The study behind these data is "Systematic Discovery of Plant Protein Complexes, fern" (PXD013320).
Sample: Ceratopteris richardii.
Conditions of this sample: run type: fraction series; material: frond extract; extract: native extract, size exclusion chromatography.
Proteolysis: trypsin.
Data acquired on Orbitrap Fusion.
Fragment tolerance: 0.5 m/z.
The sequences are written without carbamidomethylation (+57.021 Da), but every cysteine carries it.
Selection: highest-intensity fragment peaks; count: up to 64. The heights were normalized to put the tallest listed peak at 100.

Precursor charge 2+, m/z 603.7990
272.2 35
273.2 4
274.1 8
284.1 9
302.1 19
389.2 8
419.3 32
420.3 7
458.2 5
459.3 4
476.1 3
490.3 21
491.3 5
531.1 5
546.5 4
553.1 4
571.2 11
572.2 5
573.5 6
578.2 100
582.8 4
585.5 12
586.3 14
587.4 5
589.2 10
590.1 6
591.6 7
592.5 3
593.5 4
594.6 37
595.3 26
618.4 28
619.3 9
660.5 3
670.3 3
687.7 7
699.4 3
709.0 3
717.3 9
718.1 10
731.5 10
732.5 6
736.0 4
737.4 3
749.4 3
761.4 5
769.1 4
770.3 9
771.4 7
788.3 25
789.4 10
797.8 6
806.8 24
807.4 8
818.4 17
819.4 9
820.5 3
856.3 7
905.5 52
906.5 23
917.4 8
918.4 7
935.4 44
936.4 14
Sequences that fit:
1. DWSSLQAFPR (99%)
Mass error: +0.4 ppm | Share of listed intensity explained: 60% | Bonds covered: 7 of 9 | Protein match: Beta-fructofuranosidase (KP509_02G019500, A0A8T2VF53) | Position in protein: 354-363 | Observed mass: 1205.583 Da
Matched peaks:
272.2 35 y2
273.2 4 ?
274.1 8 a2
284.1 9 b2-H2O
302.1 19 b2
389.2 8 b3
419.3 32 y3
420.3 7 y3 13C
458.2 5 b4-H2O
459.3 4 ?
476.1 3 b4
490.3 21 y4
491.3 5 y4 13C
531.1 5 ?
546.5 4 ?
553.1 4 ?
571.2 11 b5-H2O
572.2 5 b5-H2O 13C
573.5 6 ?
578.2 100 ?
582.8 4 ?
585.5 12 ?
586.3 14 ?
587.4 5 ?
589.2 10 b5
590.1 6 ?
591.6 7 ?
592.5 3 ?
593.5 4 ?
594.6 37 precursor-H2O^2
595.3 26 ?
618.4 28 y5
619.3 9 y5 13C
660.5 3 ?
670.3 3 ?
687.7 7 ?
699.4 3 b6-H2O
709.0 3 ?
717.3 9 b6
718.1 10 ?
731.5 10 y6
732.5 6 ?
736.0 4 ?
737.4 3 ?
749.4 3 ?
761.4 5 ?
769.1 4 ?
770.3 9 b7-H2O
771.4 7 ?
788.3 25 b7
789.4 10 b7 13C
797.8 6 ?
806.8 24 ?
807.4 8 ?
818.4 17 y7
819.4 9 y7 13C
820.5 3 ?
856.3 7 ?
905.5 52 y8
906.5 23 y8 13C
917.4 8 b8-H2O
918.4 7 ?
935.4 44 b8
936.4 14 b8 13C